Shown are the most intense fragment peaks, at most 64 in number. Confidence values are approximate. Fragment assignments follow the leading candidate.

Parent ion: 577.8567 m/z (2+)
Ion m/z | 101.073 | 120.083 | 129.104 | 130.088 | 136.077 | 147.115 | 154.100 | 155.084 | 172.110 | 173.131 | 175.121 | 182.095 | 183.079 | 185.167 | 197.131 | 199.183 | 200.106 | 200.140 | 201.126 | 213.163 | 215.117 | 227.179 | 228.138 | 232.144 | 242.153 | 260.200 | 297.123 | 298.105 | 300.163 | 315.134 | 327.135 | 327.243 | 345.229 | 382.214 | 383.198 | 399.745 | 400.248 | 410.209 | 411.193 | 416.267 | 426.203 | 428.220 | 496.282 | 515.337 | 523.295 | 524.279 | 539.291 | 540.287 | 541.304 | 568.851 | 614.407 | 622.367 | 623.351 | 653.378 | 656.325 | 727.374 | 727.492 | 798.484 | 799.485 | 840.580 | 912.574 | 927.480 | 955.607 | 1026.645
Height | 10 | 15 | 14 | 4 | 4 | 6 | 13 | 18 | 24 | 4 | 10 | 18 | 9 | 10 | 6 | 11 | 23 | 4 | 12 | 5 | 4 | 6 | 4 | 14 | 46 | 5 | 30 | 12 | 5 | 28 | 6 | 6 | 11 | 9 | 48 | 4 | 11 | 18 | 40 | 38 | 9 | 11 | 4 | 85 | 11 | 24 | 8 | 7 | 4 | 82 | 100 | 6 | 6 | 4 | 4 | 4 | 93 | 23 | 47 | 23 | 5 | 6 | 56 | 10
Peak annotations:
a1+	101.073
a2+	172.110
y1+	175.121
b2-H2O+	182.095
b2-NH3+	183.079
internal-LV-CO	185.167
internal-IL-CO	199.183
b2+	200.106
internal-LV	213.163
y2-NH3+	215.117
internal-IL	227.179
y2+	232.144
internal-AIG	242.153
b3-H2O+	297.123
b3-NH3+	298.105
b3+	315.134
y3+	345.229
b4-H2O+	410.209
b4-NH3+	411.193
y4+	416.267
b4+	428.220
y5+	515.337
b5-H2O+	523.295
b5-NH3+	524.279
b5+	541.304
precursor-H2O++	568.851
y6+	614.407
b6-H2O+	622.367
b6-NH3+	623.351
y7+	727.492
y8+	840.580
y9+	955.607
y10+	1026.645
Call: QADILVVAIGR
Chance of being right: 99%
Molecular formula: C51H91N15O15
Calculated mass: 1153.6819 Da
Precursor mass error: +14.7 ppm
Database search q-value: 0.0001
Source protein: Bifunctional protein FolD (folD, A0A2R8A1L9)
Observed mass: 1153.699 Da
Order taken from the database: none

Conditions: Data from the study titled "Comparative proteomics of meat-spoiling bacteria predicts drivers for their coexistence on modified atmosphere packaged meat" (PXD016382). Experimental condition: material: bacterial cells; medium: meat simulation medium; time: exponential growth phase. Digestion was done with trypsin. Note that the data were acquired on Q Exactive HF-X with HCD fragmentation.